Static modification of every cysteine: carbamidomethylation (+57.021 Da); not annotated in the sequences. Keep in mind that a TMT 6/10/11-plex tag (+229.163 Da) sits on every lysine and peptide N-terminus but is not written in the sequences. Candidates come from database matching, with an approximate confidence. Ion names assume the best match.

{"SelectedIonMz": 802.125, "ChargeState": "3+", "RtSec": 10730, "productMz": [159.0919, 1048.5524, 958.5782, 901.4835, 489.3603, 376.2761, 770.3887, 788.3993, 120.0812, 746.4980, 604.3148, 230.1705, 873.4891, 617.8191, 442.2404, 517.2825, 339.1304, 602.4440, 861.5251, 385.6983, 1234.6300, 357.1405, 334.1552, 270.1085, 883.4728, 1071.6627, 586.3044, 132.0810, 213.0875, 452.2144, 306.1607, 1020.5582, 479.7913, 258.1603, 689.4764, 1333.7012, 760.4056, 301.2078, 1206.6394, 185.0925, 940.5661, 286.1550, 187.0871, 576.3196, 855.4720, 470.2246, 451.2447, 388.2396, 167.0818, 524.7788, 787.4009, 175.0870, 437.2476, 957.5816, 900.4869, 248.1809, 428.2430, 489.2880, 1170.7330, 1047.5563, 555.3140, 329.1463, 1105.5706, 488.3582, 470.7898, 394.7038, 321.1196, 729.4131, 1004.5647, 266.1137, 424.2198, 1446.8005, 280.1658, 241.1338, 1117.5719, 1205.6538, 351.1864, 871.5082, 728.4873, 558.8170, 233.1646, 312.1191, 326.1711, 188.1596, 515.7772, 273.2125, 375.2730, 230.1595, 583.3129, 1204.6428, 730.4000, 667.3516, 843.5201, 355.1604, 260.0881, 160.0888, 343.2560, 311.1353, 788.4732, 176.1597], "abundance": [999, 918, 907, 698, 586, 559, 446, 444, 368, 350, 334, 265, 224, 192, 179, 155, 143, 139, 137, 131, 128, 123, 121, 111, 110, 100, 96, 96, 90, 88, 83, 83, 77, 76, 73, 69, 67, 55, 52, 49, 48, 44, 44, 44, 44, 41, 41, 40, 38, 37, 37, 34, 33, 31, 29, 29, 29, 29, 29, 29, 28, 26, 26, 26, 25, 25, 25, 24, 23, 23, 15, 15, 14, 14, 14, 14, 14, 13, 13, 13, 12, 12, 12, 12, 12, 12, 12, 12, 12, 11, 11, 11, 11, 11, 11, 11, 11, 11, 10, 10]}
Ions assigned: imm(F) at 120.0812, imm(W) at 159.0919, int(SP-H2O) at 167.0818, int(SP) at 185.0925, int(PD) at 213.0875, intact tag at 230.1705, int(WV-CO) at 258.1603, int(DGS) at 260.0881, int(PDG) at 270.1085, a1 at 273.2125, int(WV) at 286.1550, b1 at 301.2078, int(FW-CO) at 306.1607, int(LPD) at 326.1711, int(FW) at 334.1552, int(PDGS) at 357.1405, y1 at 376.2761, b2 at 388.2396, int(PDGSI) at 470.2246, y7-H2O++ at 470.7898, y7++ at 479.7913, a3 at 489.2880, y2 at 489.3603, b3 at 517.2825, a4 at 576.3196, int(PDGSIL) at 583.3129, b4-H2O at 586.3044, y3 at 602.4440, b4 at 604.3148, y4 at 689.4764, y5-H2O at 728.4873, y5 at 746.4980, a6 at 760.4056, b6-H2O at 770.3887, b6 at 788.3993, y6-H2O at 843.5201, y6 at 861.5251, a7 at 873.4891, b7-H2O at 883.4728, b7 at 901.4835, y7-H2O at 940.5661, y7 at 958.5782, a8 at 1020.5582, b8 at 1048.5524, y8 at 1071.6627, y9 at 1170.7330, a9 at 1206.6394, b9 at 1234.6300, b10 at 1333.7012
Likeliest peptide: ASESPSIFWVLPDGSILK
Estimated confidence: secure, 99%
Elemental formula: C107[13C]8H180N22[15N]2O31
Monoisotopic mass: 2403.3455 Da
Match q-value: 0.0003
Source protein: Matrix-remodeling-associated protein 5 (MXRA5, Q9NR99)
Protein's organism: Homo sapiens
Measured neutral mass: 2403.353 Da
Order not fixed by the main ion series: P5-S6

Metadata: Biological source: Homo sapiens. Conditions of this sample: material: lung tissue; clinical group: never-smoker lung adenocarcinoma without EGFR or ALK alteration; extract: tryptic peptides, high-pH reversed-phase fraction, global proteome; fraction: 11. Enzyme: trypsin. Precursors were fragmented using HCD; instrument: Q Exactive.